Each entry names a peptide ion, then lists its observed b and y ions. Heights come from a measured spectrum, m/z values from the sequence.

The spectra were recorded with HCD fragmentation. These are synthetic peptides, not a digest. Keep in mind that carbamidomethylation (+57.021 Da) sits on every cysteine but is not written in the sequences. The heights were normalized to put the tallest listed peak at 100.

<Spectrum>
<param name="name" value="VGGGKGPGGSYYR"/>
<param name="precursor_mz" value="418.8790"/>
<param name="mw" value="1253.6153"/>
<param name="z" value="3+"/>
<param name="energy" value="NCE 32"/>
<mass_to_charge>136.074 157.097 175.119 271.140 338.182 400.190 428.701 492.749 501.246 521.259 540.759 549.770 578.281 588.278 645.299 702.321 799.373 856.395 984.490</mass_to_charge>
<RelativeIntensity>6 6 9 1 4 6 2 11 3 6 2 6 39 4 6 12 58 100 1</RelativeIntensity>
<annotation>"imm(Y)" "b2" "y1" "b4" "y2" "y7^2+" "y8^2+" "y9^2+" "y3" "y10^2+" "b12^2+" "y11^2+" "y12^2+" "y4" "y5" "y6" "y7" "y8" "y9"</annotation>
</Spectrum>

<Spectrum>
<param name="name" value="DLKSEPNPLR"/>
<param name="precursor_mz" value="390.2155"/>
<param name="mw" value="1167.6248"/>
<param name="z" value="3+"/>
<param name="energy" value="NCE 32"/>
<mass_to_charge>175.119 193.132 229.118 287.148 288.203 298.679 335.674 357.213 385.256 444.245 470.764 499.299 573.288 596.352 670.341 725.394 784.384 812.426</mass_to_charge>
<RelativeIntensity>33 23 4 1 23 3 1 3 100 6 2 9 21 6 2 1 1 3</RelativeIntensity>
<annotation>"y1" "y3^2+" "b2" "b5^2+" "y2" "y5^2+" "b6^2+" "b3" "y3" "b4" "y8^2+" "y4" "b5" "y5" "b6" "y6" "b7" "y7"</annotation>
</Spectrum>

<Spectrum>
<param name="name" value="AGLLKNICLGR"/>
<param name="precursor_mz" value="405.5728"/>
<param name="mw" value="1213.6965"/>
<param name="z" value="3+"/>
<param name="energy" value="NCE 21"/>
<mass_to_charge>129.066 173.116 175.119 232.140 242.150 253.131 299.190 309.673 345.224 355.234 355.732 366.695 430.742 435.747 483.329 487.284 505.255 543.826 572.337 597.372 618.339 710.456 732.382 860.477 870.487 973.561</mass_to_charge>
<RelativeIntensity>9 1 1 11 11 4 1 3 28 2 1 1 48 1 2 100 25 42 97 10 5 7 17 2 1 1</RelativeIntensity>
<annotation>"b2" "y3^2+" "y1" "y2" "b3" "y4^2+" "b6^2+" "y5^2+" "y3" "b4" "b7^2+" "y6^2+" "y7^2+" "b8^2+" "b5" "y8^2+" "y4" "y9^2+" "y10^2+" "b6" "y5" "b7" "y6" "y7" "b8" "y8"</annotation>
</Spectrum>

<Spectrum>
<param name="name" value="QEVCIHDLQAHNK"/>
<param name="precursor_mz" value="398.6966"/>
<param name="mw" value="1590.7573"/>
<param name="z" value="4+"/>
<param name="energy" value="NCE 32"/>
<mass_to_charge>147.113 199.611 235.130 258.108 261.156 299.159 321.498 355.701 357.177 359.193 384.179 398.215 412.536 413.214 441.692 469.252 481.744 482.558 498.234 538.286 562.264 597.310 618.301 710.394 767.350 825.421 962.480</mass_to_charge>
<RelativeIntensity>33 16 12 3 100 2 16 7 7 3 3 81 17 17 2 67 98 10 11 22 6 22 40 21 11 37 20</RelativeIntensity>
<annotation>"y1" "y3^2+" "y4^2+" "b2" "y2" "y5^2+" "y8^3+" "y6^2+" "b3" "y9^3+" "b6^2+" "y3" "y10^3+" "y7^2+" "b7^2+" "y4" "y8^2+" "b12^3+" "b8^2+" "y9^2+" "b9^2+" "y5" "y10^2+" "y6" "b6" "y7" "y8"</annotation>
</Spectrum>

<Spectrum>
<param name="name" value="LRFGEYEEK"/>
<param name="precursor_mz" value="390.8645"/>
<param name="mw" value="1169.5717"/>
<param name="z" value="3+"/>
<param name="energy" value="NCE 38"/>
<mass_to_charge>147.113 270.192 276.155 405.198 474.282 568.261 603.325</mass_to_charge>
<RelativeIntensity>100 32 23 8 36 11 33</RelativeIntensity>
<annotation>"y1" "b2" "y2" "y3" "b4" "y4" "b5"</annotation>
</Spectrum>

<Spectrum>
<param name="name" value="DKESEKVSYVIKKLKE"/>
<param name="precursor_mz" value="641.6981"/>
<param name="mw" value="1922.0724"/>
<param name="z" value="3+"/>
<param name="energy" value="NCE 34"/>
<mass_to_charge>148.060 244.129 276.155 295.127 323.218 373.172 379.760 389.239 408.709 429.295 452.225 460.204 517.334 533.756 554.342 583.290 589.246 645.429 667.924 717.341 758.513 775.961 816.410 824.469 840.483 857.582 903.442 1020.645 1066.505 1107.677 1165.573 1278.658</mass_to_charge>
<RelativeIntensity>100 41 87 4 5 36 11 18 6 10 4 9 33 11 16 7 12 46 10 18 34 34 11 6 42 18 7 7 7 17 8 6</RelativeIntensity>
<annotation>"y1" "b2" "y2" "b5^2+" "y5^2+" "b3" "y6^2+" "y3" "b7^2+" "y7^2+" "b8^2+" "b4" "y4" "b9^2+" "y9^2+" "b10^2+" "b5" "y5" "y11^2+" "b6" "y6" "y13^2+" "b7" "b14^2+" "y14^2+" "y7" "b8" "y8" "b9" "y9" "b10" "b11"</annotation>
</Spectrum>

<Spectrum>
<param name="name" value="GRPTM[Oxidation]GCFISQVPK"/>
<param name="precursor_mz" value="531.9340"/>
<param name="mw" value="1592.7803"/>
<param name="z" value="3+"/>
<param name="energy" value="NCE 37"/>
<mass_to_charge>147.113 214.130 244.166 280.136 308.647 343.234 388.663 412.230 462.197 558.325 559.266 616.287 671.409 776.318 818.477 923.386</mass_to_charge>
<RelativeIntensity>17 11 100 4 8 11 5 11 5 45 12 18 22 15 12 13</RelativeIntensity>
<annotation>"y1" "b2" "y2" "b5^2+" "b6^2+" "y3" "b7^2+" "b4" "b8^2+" "y5" "b5" "b6" "y6" "b7" "y7" "b8"</annotation>
</Spectrum>

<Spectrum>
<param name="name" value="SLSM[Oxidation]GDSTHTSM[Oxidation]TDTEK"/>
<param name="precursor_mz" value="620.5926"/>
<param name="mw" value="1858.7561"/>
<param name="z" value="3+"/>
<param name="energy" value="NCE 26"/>
<mass_to_charge>147.113 201.123 276.155 288.155 370.660 377.203 414.176 435.191 464.700 466.693 492.230 517.216 533.229 583.753 607.239 627.269 684.774 684.783 713.294 740.313 742.287 786.811 792.811 827.345 830.327 886.869 928.393 1065.452 1166.499 1253.531 1425.580</mass_to_charge>
<RelativeIntensity>2 20 1 5 1 3 1 1 1 1 1 1 3 1 1 5 3 3 29 1 1 14 1 3 100 1 3 1 1 1 1</RelativeIntensity>
<annotation>"y1" "b2" "y2" "b3" "y6^2+" "y3" "y7^2+" "b4" "y8^2+" "b9^2+" "y4" "b10^2+" "y9^2+" "y10^2+" "b6" "y11^2+" "b13^2+" "y12^2+" "y13^2+" "y6" "b14^2+" "y14^2+" "b15^2+" "y7" "y15^2+" "y16^2+" "y8" "y9" "y10" "y11" "y13"</annotation>
</Spectrum>

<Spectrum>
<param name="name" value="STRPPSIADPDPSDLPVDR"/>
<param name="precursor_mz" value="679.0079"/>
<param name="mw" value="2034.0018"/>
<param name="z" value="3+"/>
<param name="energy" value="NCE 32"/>
<mass_to_charge>175.119 189.087 243.637 290.146 345.188 370.208 389.214 405.727 449.735 463.241 486.267 507.249 511.767 555.775 599.351 626.326 661.323 705.349 714.378 739.410 775.378 801.410 810.447 898.463 925.474 1013.490 1110.543 1137.553 1225.570</mass_to_charge>
<RelativeIntensity>37 7 7 4 18 6 3 9 78 12 64 5 3 19 53 17 7 13 28 22 4 33 22 95 100 19 16 34 4</RelativeIntensity>
<annotation>"y1" "b2" "y4^2+" "y2" "b3" "b7^2+" "y3" "b8^2+" "y8^2+" "b9^2+" "y4" "y9^2+" "b10^2+" "y10^2+" "y5" "b6" "b13^2+" "y13^2+" "y6" "b7" "b15^2+" "y7" "b8" "y8" "b9" "y9" "y10" "b11" "y11"</annotation>
</Spectrum>

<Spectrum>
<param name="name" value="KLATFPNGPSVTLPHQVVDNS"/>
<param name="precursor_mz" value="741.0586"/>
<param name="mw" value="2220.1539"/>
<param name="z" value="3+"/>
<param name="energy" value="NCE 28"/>
<mass_to_charge>106.050 220.093 313.223 335.120 561.340 604.817 607.332 772.435 829.457 844.960 894.494 895.427 944.028 1001.541 1008.511 1013.541 1058.563 1213.658</mass_to_charge>
<RelativeIntensity>28 25 21 14 76 14 20 29 24 34 65 76 80 100 17 21 36 19</RelativeIntensity>
<annotation>"y1" "y2" "b3" "y3" "b5" "y11^2+" "b12^2+" "b7" "b8" "b16^2+" "b17^2+" "y8" "b18^2+" "b19^2+" "y9" "b10" "b20^2+" "b12"</annotation>
</Spectrum>

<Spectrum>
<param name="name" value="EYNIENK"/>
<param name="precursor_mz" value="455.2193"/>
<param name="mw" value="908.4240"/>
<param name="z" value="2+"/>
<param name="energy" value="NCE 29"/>
<mass_to_charge>147.113 261.156 293.113 309.166 390.198 407.156 503.282 617.325 780.389</mass_to_charge>
<RelativeIntensity>32 100 10 1 91 4 58 93 9</RelativeIntensity>
<annotation>"y1" "y2" "b2" "y5^2+" "y3" "b3" "y4" "y5" "y6"</annotation>
</Spectrum>

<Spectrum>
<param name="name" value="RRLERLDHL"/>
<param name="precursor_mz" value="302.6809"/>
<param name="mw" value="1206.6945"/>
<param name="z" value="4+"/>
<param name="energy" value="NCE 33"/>
<mass_to_charge>132.102 157.108 213.650 237.817 269.161 275.512 278.172 313.854 356.222 359.541 384.188 412.764 470.278 555.336</mass_to_charge>
<RelativeIntensity>12 8 1 16 2 5 8 100 8 2 1 10 11 6</RelativeIntensity>
<annotation>"y1" "b2^2+" "b3^2+" "b5^3+" "y2" "b6^3+" "b4^2+" "b7^3+" "b5^2+" "b8^3+" "y3" "b6^2+" "b7^2+" "b4"</annotation>
</Spectrum>

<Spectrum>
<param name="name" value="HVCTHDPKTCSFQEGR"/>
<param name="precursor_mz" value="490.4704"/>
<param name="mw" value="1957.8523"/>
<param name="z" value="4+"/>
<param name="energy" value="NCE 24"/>
<mass_to_charge>175.119 232.140 237.135 245.124 318.140 361.183 375.653 403.861 412.846 441.857 442.190 487.889 488.227 489.242 492.714 498.213 533.566 538.751 556.761 574.916 576.580 605.288 607.938 618.766 635.272 636.310 662.282 662.801 723.342 735.816 750.299 799.846 883.373 984.420</mass_to_charge>
<RelativeIntensity>1 21 6 6 17 37 88 4 8 9 10 4 7 80 3 1 17 2 1 9 10 100 13 3 1 16 12 24 9 14 9 3 1 5</RelativeIntensity>
<annotation>"y1" "y2" "b2" "y4^2+" "b5^2+" "y3" "b6^2+" "y10^3+" "b10^3+" "b11^3+" "y7^2+" "y12^3+" "b8^2+" "y4" "y8^2+" "b4" "b13^3+" "b9^2+" "y9^2+" "y14^3+" "b14^3+" "y10^2+" "y15^3+" "b10^2+" "b5" "y5" "b11^2+" "y11^2+" "y6" "b12^2+" "b6" "b13^2+" "y7" "y8"</annotation>
</Spectrum>

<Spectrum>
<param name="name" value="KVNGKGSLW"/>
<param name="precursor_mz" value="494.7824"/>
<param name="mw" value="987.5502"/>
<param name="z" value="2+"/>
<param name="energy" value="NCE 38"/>
<mass_to_charge>205.097 228.171 318.181 336.195 342.214 392.737 399.235 462.235 527.330 584.352 590.330 647.351 671.383 761.394 784.468 860.462</mass_to_charge>
<RelativeIntensity>100 12 18 5 7 4 10 3 24 8 18 23 19 42 25 20</RelativeIntensity>
<annotation>"y1" "b2" "y2" "b7^2+" "b3" "b8^2+" "b4" "y4" "b5" "b6" "y5" "y6" "b7" "y7" "b8" "y8"</annotation>
</Spectrum>